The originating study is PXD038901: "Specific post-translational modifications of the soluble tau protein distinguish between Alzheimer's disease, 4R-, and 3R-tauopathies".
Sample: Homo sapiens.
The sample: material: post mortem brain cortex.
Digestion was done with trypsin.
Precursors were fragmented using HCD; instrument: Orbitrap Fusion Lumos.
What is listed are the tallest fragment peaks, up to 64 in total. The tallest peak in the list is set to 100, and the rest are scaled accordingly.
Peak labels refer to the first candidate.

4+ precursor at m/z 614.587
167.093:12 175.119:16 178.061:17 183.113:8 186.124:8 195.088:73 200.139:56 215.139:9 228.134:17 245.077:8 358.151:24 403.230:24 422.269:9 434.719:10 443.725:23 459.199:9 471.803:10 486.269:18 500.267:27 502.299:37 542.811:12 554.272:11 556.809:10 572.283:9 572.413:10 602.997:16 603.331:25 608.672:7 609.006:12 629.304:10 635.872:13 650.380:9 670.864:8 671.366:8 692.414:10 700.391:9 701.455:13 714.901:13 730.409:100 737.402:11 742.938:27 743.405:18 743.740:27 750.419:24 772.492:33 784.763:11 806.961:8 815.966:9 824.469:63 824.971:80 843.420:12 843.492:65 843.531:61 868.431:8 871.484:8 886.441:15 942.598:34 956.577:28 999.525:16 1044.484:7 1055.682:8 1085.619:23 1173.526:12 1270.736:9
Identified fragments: y5 (572.41), y6 (701.46), y7 (772.49), y8 (843.53), y8^2+ (422.27), y9 (942.60), y9^2+ (471.80), y10 (1055.68), y12^2+ (650.38), y13^2+ (714.90), y14^2+ (750.42), y15^2+ (806.96), y16^2+ (871.48), y19^3+ (700.39), y20^3+ (743.41), b2 (228.13), b7 (843.42), a2 (200.14), y20^3+ iso1 (743.74)
Leading candidate: NLETQKEIAEDELVAAEALLKK - high
Calculated mass: 2454.3217 Da; Intensity explained: 28%; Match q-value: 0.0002; From protein: Laminin subunit alpha-2 (LAMA2, P24043); Observed mass: 2454.319 Da
Probably mixed in: GHYTIGKEIIDLVLDR/3 at m/z 614.68, with y1 (175.12), b2 (195.09), b3 (358.15), y3 (403.23), b4 (459.20), y4 (502.30), b5 (572.28), b6 (629.30), y6 (730.41), y7 (843.49), b8 (886.44), y8 (956.58), b9 (999.53), y9 (1085.62), y11 (1270.74)